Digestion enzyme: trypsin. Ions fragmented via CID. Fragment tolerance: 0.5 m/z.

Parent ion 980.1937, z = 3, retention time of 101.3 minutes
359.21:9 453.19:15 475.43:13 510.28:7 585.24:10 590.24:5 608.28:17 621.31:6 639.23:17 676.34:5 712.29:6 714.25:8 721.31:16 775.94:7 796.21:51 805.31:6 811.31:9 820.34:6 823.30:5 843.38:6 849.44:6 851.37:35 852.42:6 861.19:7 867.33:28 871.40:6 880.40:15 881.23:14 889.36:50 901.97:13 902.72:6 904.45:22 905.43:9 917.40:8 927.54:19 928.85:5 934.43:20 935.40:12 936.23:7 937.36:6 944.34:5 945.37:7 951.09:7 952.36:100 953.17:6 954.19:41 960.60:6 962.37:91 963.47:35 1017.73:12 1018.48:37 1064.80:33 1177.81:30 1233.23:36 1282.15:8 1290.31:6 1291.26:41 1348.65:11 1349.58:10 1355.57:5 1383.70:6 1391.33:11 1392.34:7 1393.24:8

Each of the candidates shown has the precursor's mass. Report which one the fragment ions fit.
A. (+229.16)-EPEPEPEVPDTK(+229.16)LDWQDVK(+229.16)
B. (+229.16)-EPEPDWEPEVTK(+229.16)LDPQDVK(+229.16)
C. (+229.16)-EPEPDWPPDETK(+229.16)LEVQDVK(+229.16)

A ((+229.16)-EPEPEPEVPDTK(+229.16)LDWQDVK(+229.16)). Matched b and y fragment ions: 19 for A, 7 for B and 8 for C.

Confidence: secure, 99%
Annotation: 475.43 is y2, 590.24 is y3, 904.45 is y5, 453.19 is y5^2, 510.28 is y6^2, 796.21 is y9^2, 901.97 is y11^2, 1064.80 is y14^2, 1177.81 is y16^2, 359.21 is b1, 585.24 is b3, 811.31 is b5, 1348.65 is b10, 960.60 is b13^2, 1018.48 is b14^2, 608.28 is b9-18^2, 880.40 is a6, 905.43 is y5 13C, 1349.58 is b10 13C